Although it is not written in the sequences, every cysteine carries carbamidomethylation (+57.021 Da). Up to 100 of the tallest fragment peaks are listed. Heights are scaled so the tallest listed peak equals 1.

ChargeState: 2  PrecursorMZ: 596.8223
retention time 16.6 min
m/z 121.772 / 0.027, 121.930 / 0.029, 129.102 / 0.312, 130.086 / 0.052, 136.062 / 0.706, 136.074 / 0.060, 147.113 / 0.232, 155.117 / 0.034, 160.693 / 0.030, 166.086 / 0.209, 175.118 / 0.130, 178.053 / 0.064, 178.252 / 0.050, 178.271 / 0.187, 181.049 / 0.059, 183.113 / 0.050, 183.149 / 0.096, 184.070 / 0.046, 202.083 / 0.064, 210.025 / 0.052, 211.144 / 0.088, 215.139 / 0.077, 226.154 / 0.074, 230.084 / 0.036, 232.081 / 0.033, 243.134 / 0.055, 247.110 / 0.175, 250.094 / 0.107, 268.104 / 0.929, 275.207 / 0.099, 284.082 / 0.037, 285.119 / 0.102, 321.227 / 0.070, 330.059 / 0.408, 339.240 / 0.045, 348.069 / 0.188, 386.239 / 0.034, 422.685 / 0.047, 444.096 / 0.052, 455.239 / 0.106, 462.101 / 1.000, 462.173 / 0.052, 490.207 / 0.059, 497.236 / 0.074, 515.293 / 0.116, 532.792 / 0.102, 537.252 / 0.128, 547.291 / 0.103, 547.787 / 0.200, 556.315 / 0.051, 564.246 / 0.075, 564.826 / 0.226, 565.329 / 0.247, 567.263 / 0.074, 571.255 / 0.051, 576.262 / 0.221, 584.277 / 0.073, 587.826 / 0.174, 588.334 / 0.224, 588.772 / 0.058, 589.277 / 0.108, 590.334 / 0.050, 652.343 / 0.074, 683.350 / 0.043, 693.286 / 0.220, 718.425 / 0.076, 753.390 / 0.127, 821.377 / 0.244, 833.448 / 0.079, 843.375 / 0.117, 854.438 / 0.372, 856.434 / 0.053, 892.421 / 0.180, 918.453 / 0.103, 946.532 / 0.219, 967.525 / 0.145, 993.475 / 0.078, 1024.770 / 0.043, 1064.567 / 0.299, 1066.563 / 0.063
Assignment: VM[+15.9949]LDKWEKK
Est. probability: 0.90
Modified residues: oxidation on M2 | Chemical formula: C54H89N13O15S | Precursor error: -1.8 ppm
Fragment ions: 129.102 (y1-H2O) | 130.086 (y1-NH3) | 147.113 (y1) | 183.113 (b2-CH4SO) | 247.110 (b2) | 275.207 (y2) | 386.239 (y3-H2O) | 515.293 (y8-CH4SO++) | 547.291 (y8++) | 564.826 (prec-CH4SO++) | 565.329 (prec-CH4SO++ isotope) | 587.826 (prec-H2O++) | 590.334 (y4) | 718.425 (y5) | 833.448 (y6) | 854.438 (b7-CH4SO) | 918.453 (b7) | 946.532 (y7)

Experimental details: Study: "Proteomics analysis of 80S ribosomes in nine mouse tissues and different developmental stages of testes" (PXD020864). The sample was obtained from Mus musculus. Conditions of this sample: material: kidney; time: adult; extract: 80S ribosome (monosome) proteins. Cleavage enzyme: trypsin. Instrument = Orbitrap Fusion Lumos; fragmentation = HCD.